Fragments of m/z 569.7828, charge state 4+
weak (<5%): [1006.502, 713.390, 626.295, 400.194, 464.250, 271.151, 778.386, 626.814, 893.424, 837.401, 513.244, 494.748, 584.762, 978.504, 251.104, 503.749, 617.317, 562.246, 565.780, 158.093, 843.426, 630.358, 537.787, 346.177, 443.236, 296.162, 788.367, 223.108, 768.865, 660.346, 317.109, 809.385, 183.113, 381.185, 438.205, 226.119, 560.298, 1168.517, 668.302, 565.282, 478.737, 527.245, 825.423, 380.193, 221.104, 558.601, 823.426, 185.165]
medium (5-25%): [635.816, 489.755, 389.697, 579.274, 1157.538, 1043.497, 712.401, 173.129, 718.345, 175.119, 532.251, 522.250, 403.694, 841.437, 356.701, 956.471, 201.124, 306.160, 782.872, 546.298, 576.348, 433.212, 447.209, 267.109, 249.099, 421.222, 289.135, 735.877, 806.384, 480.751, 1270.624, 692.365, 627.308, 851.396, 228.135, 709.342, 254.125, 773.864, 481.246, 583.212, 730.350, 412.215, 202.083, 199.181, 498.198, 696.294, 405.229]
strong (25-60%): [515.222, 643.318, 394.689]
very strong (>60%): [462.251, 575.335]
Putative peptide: NREDKYSLLNSDEHIGVMR (confident)
Bonds covered: 17 of 18; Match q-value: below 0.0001
Annotated peaks: 175.119 y1 | 306.160 y2 | 405.229 y3 | 462.251 y4 | 575.335 y5 | 712.401 y6 | 356.701 y6 2+ | 841.437 y7 | 421.222 y7 2+ | 956.471 y8 | 478.737 y8 2+ | 1043.497 y9 | 522.250 y9 2+ | 1157.538 y10 | 579.274 y10 2+ | 1270.624 y11 | 635.816 y11 2+ | 692.365 y12 2+ | 735.877 y13 2+ | 271.151 b2 | 400.194 b3 | 515.222 b4 | 643.318 b5 | 806.384 b6 | 403.694 b6 2+ | 893.424 b7 | 447.209 b7 2+ | 1006.502 b8 | 503.749 b8 2+ | 560.298 b9 2+ | 617.317 b10 2+ | 718.345 b12 2+ | 782.872 b13 2+ | 851.396 b14 2+ | 158.093 y1-NH3 | 289.135 y2-NH3 | 823.426 y7-H2O | 412.215 y7-H2O 2+ | 513.244 y9-H2O 2+ | 626.814 y11-H2O 2+ | 627.308 y11-NH3 2+ | 254.125 b2-NH3 | 498.198 b4-NH3 | 626.295 b5-NH3 | 788.367 b6-H2O | 394.689 b6-H2O 2+ | 438.205 b7-H2O 2+ | 494.748 b8-H2O 2+ | 709.342 b12-H2O 2+ | 773.864 b13-H2O 2+ | 778.386 a6 | 978.504 a8 | 565.282 precursor-H2O 4+ | 173.129 int(SL-CO) | 183.113 int(SL-H2O) | 201.124 int(SL) | 202.083 int(NS) | 223.108 int(YS-CO) | 228.135 int(LN) | 249.099 int(EH-H2O) | 251.104 int(YS) | 267.109 int(EH) | 317.109 int(NSD) | 380.193 int(EHI)

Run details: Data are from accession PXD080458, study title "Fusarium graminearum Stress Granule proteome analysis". Species of origin: Fusarium graminearum. Sample conditions: extract: stress granule-enriched fraction. The proteins were cleaved with trypsin. The mass spectrometer used for acquisition was Q Exactive.